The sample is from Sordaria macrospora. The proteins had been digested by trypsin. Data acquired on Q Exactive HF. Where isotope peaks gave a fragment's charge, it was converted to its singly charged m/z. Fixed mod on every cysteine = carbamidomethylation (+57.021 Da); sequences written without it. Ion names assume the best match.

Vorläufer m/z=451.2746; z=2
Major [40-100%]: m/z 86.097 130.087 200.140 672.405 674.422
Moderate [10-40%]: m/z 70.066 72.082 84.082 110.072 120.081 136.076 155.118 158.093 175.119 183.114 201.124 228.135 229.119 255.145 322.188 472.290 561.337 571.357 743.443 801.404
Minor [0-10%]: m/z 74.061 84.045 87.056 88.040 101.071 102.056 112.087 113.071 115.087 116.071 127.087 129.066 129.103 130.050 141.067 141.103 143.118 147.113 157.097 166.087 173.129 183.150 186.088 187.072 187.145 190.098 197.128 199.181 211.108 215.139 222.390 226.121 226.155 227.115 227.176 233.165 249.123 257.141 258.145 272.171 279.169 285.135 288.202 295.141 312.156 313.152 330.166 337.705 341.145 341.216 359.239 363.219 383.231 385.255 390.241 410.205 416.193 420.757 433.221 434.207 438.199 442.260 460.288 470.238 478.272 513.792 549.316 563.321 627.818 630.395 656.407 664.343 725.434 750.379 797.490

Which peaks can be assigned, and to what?
175.119 y1 +R | 288.202 y2 +L | 359.239 y3 +A | 460.288 y4 +T | 561.337 y5 +T | 674.422 y6 +L | 228.135 b2 +NI | 341.216 b3 +L | 442.260 b4 +T | 158.093 y1-NH3 | 272.171 y5-H2O++ | 656.407 y6-H2O | 385.255 y7-H2O++ | 211.108 b2-NH3 | 87.056 a1 | 200.140 a2 | 74.061 T immonium | 86.097 L/I immonium | 112.087 R-NH3 immonium

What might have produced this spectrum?
NILTTALR
Match confidence: high, 99%

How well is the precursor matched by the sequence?
That is an error of -5.1 ppm, since the calculated m/z is 451.2769.

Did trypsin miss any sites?
Zero missed sites.